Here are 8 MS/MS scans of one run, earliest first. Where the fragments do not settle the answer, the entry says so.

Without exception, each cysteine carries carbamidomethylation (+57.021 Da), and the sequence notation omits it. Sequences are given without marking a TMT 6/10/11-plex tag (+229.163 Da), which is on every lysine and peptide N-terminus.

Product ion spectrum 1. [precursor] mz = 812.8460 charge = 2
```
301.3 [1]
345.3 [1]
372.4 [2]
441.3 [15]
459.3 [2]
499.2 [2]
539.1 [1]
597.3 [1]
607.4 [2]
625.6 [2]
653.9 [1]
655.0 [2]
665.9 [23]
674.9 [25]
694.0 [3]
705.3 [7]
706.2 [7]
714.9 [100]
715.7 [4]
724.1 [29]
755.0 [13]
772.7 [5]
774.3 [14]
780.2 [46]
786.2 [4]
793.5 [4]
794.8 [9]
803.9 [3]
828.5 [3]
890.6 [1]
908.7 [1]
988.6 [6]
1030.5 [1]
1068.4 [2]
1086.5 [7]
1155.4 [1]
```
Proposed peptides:
1. AAS[Phospho]PS[Phospho]PQS[Phospho]VRR (99%)
Theoretical neutral mass: 1623.6775 Da; Precursor error: -0.1 ppm
Ions assigned:
```
301.3 [1] unassigned
345.3 [1] unassigned
372.4 [2] unassigned
441.3 [15] b3-H3PO4
459.3 [2] unassigned
499.2 [2] unassigned
539.1 [1] unassigned
597.3 [1] y4
607.4 [2] unassigned
625.6 [2] unassigned
653.9 [1] unassigned
655.0 [2] unassigned
665.9 [23] unassigned
674.9 [25] unassigned
694.0 [3] unassigned
705.3 [7] b5-H3PO4
706.2 [7] unassigned
714.9 [100] unassigned
715.7 [4] unassigned
724.1 [29] unassigned
755.0 [13] unassigned
772.7 [5] unassigned
774.3 [14] unassigned
780.2 [46] unassigned
786.2 [4] b5-NH3
793.5 [4] unassigned
794.8 [9] unassigned
803.9 [3] parent-H2O²⁺
828.5 [3] unassigned
890.6 [1] unassigned
908.7 [1] unassigned
988.6 [6] y8-H3PO4
1030.5 [1] unassigned
1068.4 [2] unassigned
1086.5 [7] y8
1155.4 [1] y9-H3PO4
```

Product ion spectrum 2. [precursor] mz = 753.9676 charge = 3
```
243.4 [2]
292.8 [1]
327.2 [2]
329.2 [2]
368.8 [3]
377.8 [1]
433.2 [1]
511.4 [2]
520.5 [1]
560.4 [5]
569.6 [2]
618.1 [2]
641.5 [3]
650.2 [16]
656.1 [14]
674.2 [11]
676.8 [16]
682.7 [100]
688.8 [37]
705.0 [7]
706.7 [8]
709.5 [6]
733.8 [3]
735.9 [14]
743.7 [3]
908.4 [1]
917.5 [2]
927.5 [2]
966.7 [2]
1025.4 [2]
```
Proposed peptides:
1. AQGQES[Phospho]DS[Phospho]SETS[Phospho]VRGPR (35%)
2. AQGQES[Phospho]DSS[Phospho]ETS[Phospho]VRGPR (30%)
3. AQGQES[Phospho]DS[Phospho]SET[Phospho]SVRGPR (5%)
Ions assigned (top candidate):
```
243.4 [2] unassigned
292.8 [1] unassigned
327.2 [2] unassigned
329.2 [2] y3
368.8 [3] unassigned
377.8 [1] unassigned
433.2 [1] unassigned
511.4 [2] unassigned
520.5 [1] unassigned
560.4 [5] unassigned
569.6 [2] unassigned
618.1 [2] y10²⁺
641.5 [3] unassigned
650.2 [16] unassigned
656.1 [14] b10-H3PO4²⁺
674.2 [11] unassigned
676.8 [16] unassigned
682.7 [100] unassigned
688.8 [37] unassigned
705.0 [7] b10²⁺
706.7 [8] b11-H3PO4²⁺
709.5 [6] unassigned
733.8 [3] unassigned
735.9 [14] unassigned
743.7 [3] unassigned
908.4 [1] unassigned
917.5 [2] unassigned
927.5 [2] b7-H3PO4
966.7 [2] unassigned
1025.4 [2] b7
```

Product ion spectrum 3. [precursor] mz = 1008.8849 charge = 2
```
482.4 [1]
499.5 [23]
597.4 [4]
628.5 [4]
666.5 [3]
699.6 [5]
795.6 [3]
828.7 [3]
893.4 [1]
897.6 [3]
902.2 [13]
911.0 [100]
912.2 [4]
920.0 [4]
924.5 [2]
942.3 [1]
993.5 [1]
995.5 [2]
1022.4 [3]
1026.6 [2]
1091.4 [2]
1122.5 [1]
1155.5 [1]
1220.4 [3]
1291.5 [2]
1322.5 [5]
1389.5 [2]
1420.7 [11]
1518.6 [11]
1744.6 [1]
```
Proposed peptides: no reliable match

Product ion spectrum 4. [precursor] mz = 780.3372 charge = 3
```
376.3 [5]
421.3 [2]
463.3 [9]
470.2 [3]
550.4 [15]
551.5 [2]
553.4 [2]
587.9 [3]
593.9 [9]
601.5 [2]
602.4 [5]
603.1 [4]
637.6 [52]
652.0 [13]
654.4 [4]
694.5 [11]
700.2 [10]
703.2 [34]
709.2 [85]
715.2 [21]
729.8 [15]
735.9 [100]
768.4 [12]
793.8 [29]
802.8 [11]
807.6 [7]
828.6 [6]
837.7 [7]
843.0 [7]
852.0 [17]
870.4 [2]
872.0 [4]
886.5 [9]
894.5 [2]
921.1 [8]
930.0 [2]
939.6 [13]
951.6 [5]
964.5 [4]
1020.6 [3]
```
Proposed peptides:
1. TS[Phospho]RDTS[Phospho]PS[Phospho]SGSAVSSSK (35%)
2. T[Phospho]SRDTS[Phospho]PS[Phospho]SGSAVSSSK (20%)
3. TS[Phospho]RDTS[Phospho]PSS[Phospho]GSAVSSSK (10%)
4. TSRDT[Phospho]S[Phospho]PS[Phospho]SGSAVSSSK (10%)
Ions assigned (top candidate):
```
376.3 [5] y1
421.3 [2] unassigned
463.3 [9] y2
470.2 [3] unassigned
550.4 [15] y3
551.5 [2] y3 iso1
553.4 [2] unassigned
587.9 [3] unassigned
593.9 [9] unassigned
601.5 [2] unassigned
602.4 [5] b8-H3PO4²⁺
603.1 [4] unassigned
637.6 [52] y4
652.0 [13] y11²⁺
654.4 [4] b3
694.5 [11] unassigned
700.2 [10] unassigned
703.2 [34] unassigned
709.2 [85] unassigned
715.2 [21] unassigned
729.8 [15] unassigned
735.9 [100] unassigned
768.4 [12] unassigned
793.8 [29] b12-NH3²⁺ or b12-H2O²⁺
802.8 [11] unassigned
807.6 [7] y6
828.6 [6] unassigned
837.7 [7] unassigned
843.0 [7] unassigned
852.0 [17] b13²⁺
870.4 [2] b5
872.0 [4] unassigned
886.5 [9] b14-H2O²⁺
894.5 [2] y7
921.1 [8] unassigned
930.0 [2] unassigned
939.6 [13] unassigned
951.6 [5] y8
964.5 [4] unassigned
1020.6 [3] y9-H2O
```

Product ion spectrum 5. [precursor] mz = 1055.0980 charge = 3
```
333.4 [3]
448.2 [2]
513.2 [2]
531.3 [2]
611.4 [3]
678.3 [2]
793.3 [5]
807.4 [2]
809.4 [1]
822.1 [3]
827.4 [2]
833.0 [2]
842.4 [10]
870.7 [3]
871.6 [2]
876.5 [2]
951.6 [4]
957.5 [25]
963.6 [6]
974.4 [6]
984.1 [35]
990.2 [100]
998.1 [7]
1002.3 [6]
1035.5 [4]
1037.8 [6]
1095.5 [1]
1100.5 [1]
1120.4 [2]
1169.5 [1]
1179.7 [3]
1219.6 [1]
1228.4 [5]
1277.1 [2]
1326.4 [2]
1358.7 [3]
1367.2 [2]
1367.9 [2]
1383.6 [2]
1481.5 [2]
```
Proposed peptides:
1. VS[Phospho]DSESEGPQKGPAS[Phospho]DS[Phospho]ETEDASR (65%)
2. VSDS[Phospho]ESEGPQKGPAS[Phospho]DS[Phospho]ETEDASR (20%)
Ions assigned (top candidate):
```
333.4 [3] y3
448.2 [2] unassigned
513.2 [2] unassigned
531.3 [2] unassigned
611.4 [3] b3
678.3 [2] unassigned
793.3 [5] b11-H3PO4²⁺
807.4 [2] unassigned
809.4 [1] unassigned
822.1 [3] unassigned
827.4 [2] b5
833.0 [2] unassigned
842.4 [10] b11²⁺
870.7 [3] unassigned
871.6 [2] unassigned
876.5 [2] y8-H3PO4
951.6 [4] unassigned
957.5 [25] y8-NH3
963.6 [6] unassigned
974.4 [6] y8
984.1 [35] y15²⁺
990.2 [100] unassigned
998.1 [7] unassigned
1002.3 [6] b8-H3PO4
1035.5 [4] unassigned
1037.8 [6] unassigned
1095.5 [1] unassigned
1100.5 [1] b8
1120.4 [2] y19-H3PO4²⁺
1169.5 [1] unassigned
1179.7 [3] unassigned
1219.6 [1] unassigned
1228.4 [5] y21-H3PO4²⁺
1277.1 [2] y21²⁺
1326.4 [2] unassigned
1358.7 [3] b20²⁺
1367.2 [2] b21-H3PO4²⁺
1367.9 [2] unassigned
1383.6 [2] y13-H3PO4
1481.5 [2] y13
```

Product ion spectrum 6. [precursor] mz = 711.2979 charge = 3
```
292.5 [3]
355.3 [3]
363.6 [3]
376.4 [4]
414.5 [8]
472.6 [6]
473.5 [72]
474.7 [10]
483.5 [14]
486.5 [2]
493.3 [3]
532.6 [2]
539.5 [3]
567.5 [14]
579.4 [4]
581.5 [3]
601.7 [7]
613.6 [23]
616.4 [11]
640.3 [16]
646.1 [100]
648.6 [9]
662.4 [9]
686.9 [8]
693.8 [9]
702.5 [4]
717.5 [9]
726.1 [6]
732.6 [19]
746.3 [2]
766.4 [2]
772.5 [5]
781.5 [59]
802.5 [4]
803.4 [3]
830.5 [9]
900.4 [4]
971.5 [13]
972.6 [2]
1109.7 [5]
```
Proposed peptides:
1. YADS[Phospho]PGAS[Phospho]S[Phospho]PEQPK (99%)
Theoretical neutral mass: 2130.8719 Da; Precursor error: -0.0 ppm
Ions assigned:
```
292.5 [3] unassigned
355.3 [3] unassigned
363.6 [3] unassigned
376.4 [4] y1
414.5 [8] y5²⁺
472.6 [6] unassigned
473.5 [72] y2
474.7 [10] unassigned
483.5 [14] unassigned
486.5 [2] b7²⁺
493.3 [3] unassigned
532.6 [2] y7-H3PO4²⁺
539.5 [3] unassigned
567.5 [14] unassigned
579.4 [4] b3
581.5 [3] y7²⁺
601.7 [7] y3
613.6 [23] unassigned
616.4 [11] unassigned
640.3 [16] unassigned
646.1 [100] unassigned
648.6 [9] b4-H3PO4
662.4 [9] unassigned
686.9 [8] unassigned
693.8 [9] y10²⁺
702.5 [4] unassigned
717.5 [9] b11-H3PO4²⁺
726.1 [6] unassigned
732.6 [19] unassigned
746.3 [2] b4
766.4 [2] b11²⁺
772.5 [5] unassigned
781.5 [59] b12-H3PO4²⁺
802.5 [4] b6-H3PO4
803.4 [3] unassigned
830.5 [9] unassigned
900.4 [4] b6
971.5 [13] b7
972.6 [2] b7 iso1
1109.7 [5] unassigned
```

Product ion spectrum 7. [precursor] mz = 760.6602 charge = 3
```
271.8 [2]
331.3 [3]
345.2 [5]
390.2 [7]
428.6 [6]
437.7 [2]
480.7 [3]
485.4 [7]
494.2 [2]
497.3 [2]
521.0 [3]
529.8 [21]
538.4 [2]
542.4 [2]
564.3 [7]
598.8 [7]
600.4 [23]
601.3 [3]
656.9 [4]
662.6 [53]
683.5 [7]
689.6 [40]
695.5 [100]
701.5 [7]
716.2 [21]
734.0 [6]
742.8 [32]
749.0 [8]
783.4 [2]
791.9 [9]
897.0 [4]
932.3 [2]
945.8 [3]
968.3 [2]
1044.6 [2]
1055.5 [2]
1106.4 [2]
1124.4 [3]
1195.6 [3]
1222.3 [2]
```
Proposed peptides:
1. S[Phospho]RSFSLAS[Phospho]SSNS[Phospho]PISQR (50%)
2. SRS[Phospho]FSLAS[Phospho]SSNS[Phospho]PISQR (35%)
Ions assigned (top candidate):
```
271.8 [2] b3-H3PO4²⁺
331.3 [3] unassigned
345.2 [5] b4-H3PO4²⁺
390.2 [7] y3
428.6 [6] unassigned
437.7 [2] unassigned
480.7 [3] b7-H3PO4²⁺
485.4 [7] unassigned
494.2 [2] b6²⁺
497.3 [2] unassigned
521.0 [3] unassigned
529.8 [21] b7²⁺
538.4 [2] unassigned
542.4 [2] b3-H3PO4
564.3 [7] b8-H3PO4²⁺
598.8 [7] unassigned
600.4 [23] y5
601.3 [3] y5 iso1
656.9 [4] b9²⁺
662.6 [53] unassigned
683.5 [7] unassigned
689.6 [40] b4-H3PO4
695.5 [100] unassigned
701.5 [7] unassigned
716.2 [21] unassigned
734.0 [6] unassigned
742.8 [32] unassigned
749.0 [8] unassigned
783.4 [2] y7-H3PO4
791.9 [9] b12-H3PO4²⁺
897.0 [4] b14-H3PO4²⁺
932.3 [2] unassigned
945.8 [3] b14²⁺
968.3 [2] y8
1044.6 [2] unassigned
1055.5 [2] y9
1106.4 [2] unassigned
1124.4 [3] y10-H3PO4
1195.6 [3] y11-H3PO4
1222.3 [2] y10
```

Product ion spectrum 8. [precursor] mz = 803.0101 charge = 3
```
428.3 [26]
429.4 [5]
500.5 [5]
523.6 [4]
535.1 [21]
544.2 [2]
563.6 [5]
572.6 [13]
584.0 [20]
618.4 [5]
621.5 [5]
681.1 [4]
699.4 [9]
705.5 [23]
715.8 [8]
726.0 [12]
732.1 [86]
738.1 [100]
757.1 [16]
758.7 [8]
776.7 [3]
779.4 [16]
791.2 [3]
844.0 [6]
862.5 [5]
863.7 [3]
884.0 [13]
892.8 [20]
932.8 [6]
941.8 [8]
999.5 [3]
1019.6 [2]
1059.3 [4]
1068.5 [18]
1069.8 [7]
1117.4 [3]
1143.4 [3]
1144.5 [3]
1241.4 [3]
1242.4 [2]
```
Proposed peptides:
1. AMVSPFHS[Phospho]PPST[Phospho]PSS[Phospho]PGVR (45%)
2. AMVSPFHS[Phospho]PPS[Phospho]T[Phospho]PSSPGVR (20%)
3. AMVSPFHS[Phospho]PPS[Phospho]TPSS[Phospho]PGVR (15%)
4. AMVSPFHS[Phospho]PPSTPS[Phospho]S[Phospho]PGVR (10%)
Ions assigned (top candidate):
```
428.3 [26] y4
429.4 [5] y4 iso1
500.5 [5] b7²⁺
523.6 [4] unassigned
535.1 [21] b8-H3PO4²⁺
544.2 [2] unassigned
563.6 [5] unassigned
572.6 [13] y11-H3PO4²⁺ or y10²⁺
584.0 [20] b8²⁺
618.4 [5] b4
621.5 [5] y11²⁺
681.1 [4] b10²⁺
699.4 [9] unassigned
705.5 [23] unassigned
715.8 [8] unassigned
726.0 [12] unassigned
732.1 [86] unassigned
738.1 [100] unassigned
757.1 [16] unassigned
758.7 [8] unassigned
776.7 [3] unassigned
779.4 [16] y7
791.2 [3] unassigned
844.0 [6] unassigned
862.5 [5] unassigned
863.7 [3] unassigned
884.0 [13] unassigned
892.8 [20] unassigned
932.8 [6] unassigned
941.8 [8] unassigned
999.5 [3] b7
1019.6 [2] unassigned
1059.3 [4] unassigned
1068.5 [18] unassigned
1069.8 [7] unassigned
1117.4 [3] unassigned
1143.4 [3] unassigned
1144.5 [3] unassigned
1241.4 [3] unassigned
1242.4 [2] unassigned
```

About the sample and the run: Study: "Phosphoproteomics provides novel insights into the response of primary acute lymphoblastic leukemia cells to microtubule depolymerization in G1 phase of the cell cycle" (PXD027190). Species of origin: Homo sapiens. The study asks which protein expression and phosphorylation changes follow microtubule depolymerization by vincristine in G1-phase primary acute lymphoblastic leukemia cells. Elutriated G1 cells were treated with vehicle or vincristine for 12 h, with or without palbociclib pretreatment to block death induction, in biological triplicate and measured by TMT-multiplexed phosphoproteomics and total proteomics. The proteins had been digested by trypsin. Run on Orbitrap Fusion Lumos. Fragments were measured at unit resolution, so match them within 0.5 m/z.